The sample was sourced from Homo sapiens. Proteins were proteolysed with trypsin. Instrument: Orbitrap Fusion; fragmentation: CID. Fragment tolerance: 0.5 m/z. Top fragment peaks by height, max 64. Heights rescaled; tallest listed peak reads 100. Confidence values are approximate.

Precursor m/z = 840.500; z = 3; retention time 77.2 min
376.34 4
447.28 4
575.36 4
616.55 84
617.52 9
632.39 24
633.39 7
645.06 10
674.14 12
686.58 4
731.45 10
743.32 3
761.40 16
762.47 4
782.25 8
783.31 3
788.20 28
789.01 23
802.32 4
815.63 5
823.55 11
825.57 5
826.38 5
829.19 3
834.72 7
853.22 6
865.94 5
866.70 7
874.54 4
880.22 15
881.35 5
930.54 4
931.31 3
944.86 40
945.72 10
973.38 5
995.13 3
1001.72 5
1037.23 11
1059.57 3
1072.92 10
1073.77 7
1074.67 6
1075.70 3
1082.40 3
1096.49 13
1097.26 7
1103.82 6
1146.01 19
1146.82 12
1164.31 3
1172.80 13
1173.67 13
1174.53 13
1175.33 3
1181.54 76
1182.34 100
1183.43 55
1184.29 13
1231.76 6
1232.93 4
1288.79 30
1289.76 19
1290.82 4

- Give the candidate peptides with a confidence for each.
  (tmt)-VK(tmt)ETQEDK(tmt)LEGGAAK(tmt), 0.99

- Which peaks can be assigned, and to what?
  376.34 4 y1
447.28 4 y2
575.36 4 y4
616.55 84 y8^2
617.52 9 ?
632.39 24 y5
633.39 7 y5+i
645.06 10 b7^2
674.14 12 y9^2
686.58 4 b2
731.45 10 y14^3
743.32 3 ?
761.40 16 y6
762.47 4 y6+i
782.25 8 ?
783.31 3 ?
788.20 28 ?
789.01 23 ?
802.32 4 ?
815.63 5 b3
823.55 11 b8^2
825.57 5 ?
826.38 5 ?
829.19 3 ?
834.72 7 ?
853.22 6 y12^2
865.94 5 ?
866.70 7 ?
874.54 4 y7
880.22 15 b9^2
881.35 5 ?
930.54 4 ?
931.31 3 ?
944.86 40 b10^2
945.72 10 ?
973.38 5 ?
995.13 3 ?
1001.72 5 b12^2
1037.23 11 b13^2
1059.57 3 ?
1072.92 10 b14^2
1073.77 7 ?
1074.67 6 ?
1075.70 3 ?
1082.40 3 ?
1096.49 13 y14^2
1097.26 7 ?
1103.82 6 ?
1146.01 19 ?
1146.82 12 ?
1164.31 3 ?
1172.80 13 ?
1173.67 13 b6
1174.53 13 ?
1175.33 3 ?
1181.54 76 ?
1182.34 100 ?
1183.43 55 ?
1184.29 13 ?
1231.76 6 y8
1232.93 4 y8+i
1288.79 30 b7
1289.76 19 b7+i
1290.82 4 ?

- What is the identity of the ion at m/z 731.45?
  The peak at m/z 731.45 comes from y14^3, that is, the last 14 residues (KETQEDKLEGGAAK), charge 3+.

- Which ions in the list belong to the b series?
  b2, b3, b6, b7, b8, b9, b10, b12, b13 and b14.

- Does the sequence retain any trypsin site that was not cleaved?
  2 in total, after K2 and K8.

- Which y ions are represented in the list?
  y1, y2, y4, y5, y6, y7, y8, y9, y12 and y14.